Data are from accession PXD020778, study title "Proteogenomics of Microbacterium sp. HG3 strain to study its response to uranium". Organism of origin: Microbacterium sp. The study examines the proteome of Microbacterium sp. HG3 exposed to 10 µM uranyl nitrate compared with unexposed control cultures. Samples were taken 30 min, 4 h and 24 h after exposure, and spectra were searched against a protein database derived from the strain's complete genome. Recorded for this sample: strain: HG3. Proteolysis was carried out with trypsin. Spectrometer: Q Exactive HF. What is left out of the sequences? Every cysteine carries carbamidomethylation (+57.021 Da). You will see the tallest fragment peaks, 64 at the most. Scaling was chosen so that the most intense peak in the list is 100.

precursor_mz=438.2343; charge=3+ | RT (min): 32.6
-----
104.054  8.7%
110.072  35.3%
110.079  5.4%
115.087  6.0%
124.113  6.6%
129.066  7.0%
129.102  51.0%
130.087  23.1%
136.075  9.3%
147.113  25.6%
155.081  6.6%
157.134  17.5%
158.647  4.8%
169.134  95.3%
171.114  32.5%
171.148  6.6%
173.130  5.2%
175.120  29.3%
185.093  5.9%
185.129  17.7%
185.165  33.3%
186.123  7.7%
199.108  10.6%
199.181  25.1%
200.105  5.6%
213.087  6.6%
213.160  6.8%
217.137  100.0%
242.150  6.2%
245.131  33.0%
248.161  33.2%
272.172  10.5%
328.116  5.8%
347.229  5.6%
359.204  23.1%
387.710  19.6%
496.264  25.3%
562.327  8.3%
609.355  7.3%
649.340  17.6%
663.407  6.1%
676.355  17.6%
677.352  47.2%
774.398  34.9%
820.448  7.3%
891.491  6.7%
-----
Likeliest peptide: IMLAGAM[Oxidation]IHSPR
P(correct): 98%
Modifications: oxidation on M7
Calculated monoisotopic mass: 1311.6791 Da
Error: +1.5 ppm
Matched intensity: 31%
Bonds covered: 5 of 11
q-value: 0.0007
Observed mass: 1311.681 Da
Peak identities: M immonium = 104.05, H immonium = 110.07, y1+ = 175.12, internal-AGA = 200.11, a2+ = 217.14, internal-LAG = 242.15, b2+ = 245.13, y2+ = 272.17, y3+ = 359.20, y4+ = 496.26, y8-CH4SO+ = 820.45